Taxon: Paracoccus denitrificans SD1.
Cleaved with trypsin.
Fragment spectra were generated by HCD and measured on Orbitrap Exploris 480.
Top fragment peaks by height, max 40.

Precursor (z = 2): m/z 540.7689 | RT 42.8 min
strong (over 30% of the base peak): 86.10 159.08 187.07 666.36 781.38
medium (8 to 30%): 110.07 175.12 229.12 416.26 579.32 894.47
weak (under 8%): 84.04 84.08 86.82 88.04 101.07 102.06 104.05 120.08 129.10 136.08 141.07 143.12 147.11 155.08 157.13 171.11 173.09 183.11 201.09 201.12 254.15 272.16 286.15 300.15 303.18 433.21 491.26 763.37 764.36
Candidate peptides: {"DALDSYIQR": "firm"}
Modified residues: none
Chemical formula: C46H73N13O17
Calculated mass: 1079.5247 Da
Mass error: -1.4 ppm
Intensity explained: 85%
Bonds covered: 7 of 8
Source protein: Phosphate-specific transport system accessory protein PhoU (Pden_4326, A1BA46)
Location: 139-147
Organism: Paracoccus denitrificans
Peaks accounted for: 86.10 imm(L/I); 781.38 y6; 187.07 b2; 159.08 a2; 666.36 y5; 894.47 y7; 175.12 y1; 416.26 y3; 579.32 y4; 229.12 internal LD; 303.18 y2; 300.15 b3; 136.08 imm(Y); 763.37 y6-H2O; 286.15 y2-NH3; 201.12 internal LD-CO; 101.07 imm(Q); 84.04 imm(Q-NH3); 88.04 a1; 272.16 a3; 764.36 y6-NH3